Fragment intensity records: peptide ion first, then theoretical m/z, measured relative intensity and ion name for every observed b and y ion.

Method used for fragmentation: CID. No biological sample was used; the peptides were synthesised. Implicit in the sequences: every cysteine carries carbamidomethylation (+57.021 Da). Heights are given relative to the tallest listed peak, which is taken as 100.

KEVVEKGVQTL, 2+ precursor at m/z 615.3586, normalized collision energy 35
233.150 20 y2
258.145 27 b2
357.213 48 b3
361.208 13 y3
385.724 11 b7(2+)
435.258 3 b8(2+)
456.282 54 b4
460.277 2 y4
486.790 2 y9(2+)
499.287 54 b9(2+)
517.298 7 y5
549.811 62 b10(2+)
551.311 4 y10(2+)
585.324 49 b5
645.393 45 y6
713.419 46 b6
770.441 5 b7
774.436 64 y7
869.509 64 b8
873.504 82 y8
972.572 95 y9
997.568 47 b9
1101.615 100 y10

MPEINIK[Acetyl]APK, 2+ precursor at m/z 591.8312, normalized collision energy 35
229.101 5 b2
244.166 11 y2
315.203 14 y3
356.721 2 y6(2+)
358.143 16 b3
413.263 1 y7(2+)
434.733 1 b7(2+)
470.252 3 b8(2+)
471.227 10 b4
477.785 2 y8(2+)
485.308 17 y4
518.778 3 b9(2+)
526.311 100 y9(2+)
585.270 6 b5
598.392 7 y5
698.354 5 b6
712.435 32 y6
825.519 21 y7
868.460 10 b7
939.497 8 b8
954.562 23 y8
1036.550 7 b9
1051.615 20 y9

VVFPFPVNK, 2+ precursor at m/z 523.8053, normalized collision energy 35
199.144 17 b2
302.676 2 y5(2+)
346.213 22 b3
351.203 3 y6(2+)
424.737 100 y7(2+)
457.277 4 y4
590.334 2 b5
604.345 2 y5
701.398 57 y6
786.455 1 b7
848.466 38 y7

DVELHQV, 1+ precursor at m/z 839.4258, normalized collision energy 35
344.145 4 b3
383.204 26 y3
457.229 4 b4
496.288 13 y4
594.288 61 b5
625.330 8 y5
722.347 100 b6
724.399 10 y6

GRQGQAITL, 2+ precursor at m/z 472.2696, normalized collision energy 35
214.130 2 b2
233.150 66 y2
342.188 7 b3
346.234 4 y3
356.198 10 b7(2+)
406.722 97 b8(2+)
417.271 4 y4
527.268 9 b5
598.306 9 b6
711.390 100 b7
730.409 2 y7
812.437 8 b8